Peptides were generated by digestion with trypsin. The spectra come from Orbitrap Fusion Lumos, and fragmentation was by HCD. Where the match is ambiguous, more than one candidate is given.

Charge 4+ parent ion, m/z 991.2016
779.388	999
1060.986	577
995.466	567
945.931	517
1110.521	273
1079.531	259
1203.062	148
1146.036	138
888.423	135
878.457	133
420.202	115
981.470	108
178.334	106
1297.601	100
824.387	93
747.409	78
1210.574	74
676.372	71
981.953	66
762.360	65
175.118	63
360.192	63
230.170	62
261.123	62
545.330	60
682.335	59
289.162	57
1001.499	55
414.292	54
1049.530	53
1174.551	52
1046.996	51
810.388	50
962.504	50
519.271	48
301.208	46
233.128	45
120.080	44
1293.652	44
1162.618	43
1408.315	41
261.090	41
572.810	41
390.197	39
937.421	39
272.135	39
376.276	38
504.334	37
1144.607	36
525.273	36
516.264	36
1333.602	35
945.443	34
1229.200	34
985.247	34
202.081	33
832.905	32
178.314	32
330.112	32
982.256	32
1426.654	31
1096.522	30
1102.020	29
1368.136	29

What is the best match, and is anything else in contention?
(tmt)-AIMMASQSLMC(cam)GHQDVMVAGGMESMSNVPYVMNR
Match probability: 99%
Close rivals: none in contention

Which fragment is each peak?
175.118: y1 | 289.162: y2 | 420.202: y3 | 519.271: y4 | 682.335: y5 | 779.388: y6 | 390.197: y6^2+ | 878.457: y7 | 1079.531: y9 | 1210.574: y10 | 1297.601: y11 | 1426.654: y12 | 301.208: b1 | 414.292: b2 | 545.330: b3 | 676.372: b4 | 747.409: b5 | 962.504: b7 | 1049.530: b8 | 1162.618: b9 | 1293.652: b10 | 824.387: b13^2+ | 888.423: b14^2+ | 945.931: b15^2+ | 995.466: b16^2+ | 1060.986: b17^2+ | 1110.521: b18^2+ | 1146.036: b19^2+ | 1174.551: b20^2+ | 1203.062: b21^2+ | 272.135: y2-NH3 | 762.360: y6-NH3 | 1144.607: b9-H2O | 937.421: b15-NH3^2+ | 202.081: internal SN | 233.128: internal PY-CO | 261.090: internal ME | 261.123: internal PY | 360.192: internal VPY | 230.170: cleaved tag